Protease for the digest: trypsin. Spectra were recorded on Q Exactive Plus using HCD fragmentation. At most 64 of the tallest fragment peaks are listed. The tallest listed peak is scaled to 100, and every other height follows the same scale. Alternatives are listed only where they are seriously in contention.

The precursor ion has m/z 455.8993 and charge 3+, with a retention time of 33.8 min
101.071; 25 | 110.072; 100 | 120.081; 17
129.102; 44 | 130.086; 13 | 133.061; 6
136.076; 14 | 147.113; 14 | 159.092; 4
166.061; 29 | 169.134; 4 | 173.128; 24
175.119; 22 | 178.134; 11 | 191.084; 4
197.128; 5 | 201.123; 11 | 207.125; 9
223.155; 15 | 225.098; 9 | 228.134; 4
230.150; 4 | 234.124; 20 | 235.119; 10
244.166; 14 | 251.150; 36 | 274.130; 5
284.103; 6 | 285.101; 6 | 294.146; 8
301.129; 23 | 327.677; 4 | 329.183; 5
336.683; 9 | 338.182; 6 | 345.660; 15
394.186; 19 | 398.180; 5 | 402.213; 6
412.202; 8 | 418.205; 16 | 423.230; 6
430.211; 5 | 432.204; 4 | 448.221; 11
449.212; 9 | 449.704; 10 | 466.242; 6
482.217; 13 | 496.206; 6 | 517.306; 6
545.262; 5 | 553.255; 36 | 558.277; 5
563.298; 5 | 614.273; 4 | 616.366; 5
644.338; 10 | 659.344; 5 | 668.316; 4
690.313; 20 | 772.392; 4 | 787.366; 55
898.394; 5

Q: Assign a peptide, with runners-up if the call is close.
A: LHSLQPHAC(+57.02)FR [confident]

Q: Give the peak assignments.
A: 110.072 = imm(H) | 787.366 = y6 | 553.255 = y4 | 251.150 = b2 | 101.071 = imm(Q) | 173.128 = internal SL-CO | 175.119 = y1 | 690.313 = y5 | 394.186 = y6 2+ | 120.081 = imm(F) | 418.205 = y10 3+ | 345.660 = y5 2+ | 223.155 = a2 | 482.217 = y3 | 201.123 = internal SL | 235.119 = internal PH | 449.704 = y7-NH3 2+ | 207.125 = internal PH-CO | 225.098 = internal HS | 338.182 = b3 | 466.242 = internal HSLQ | 659.344 = b6-NH3 | 558.277 = y9 2+ | 898.394 = y7-NH3 | 329.183 = internal SLQ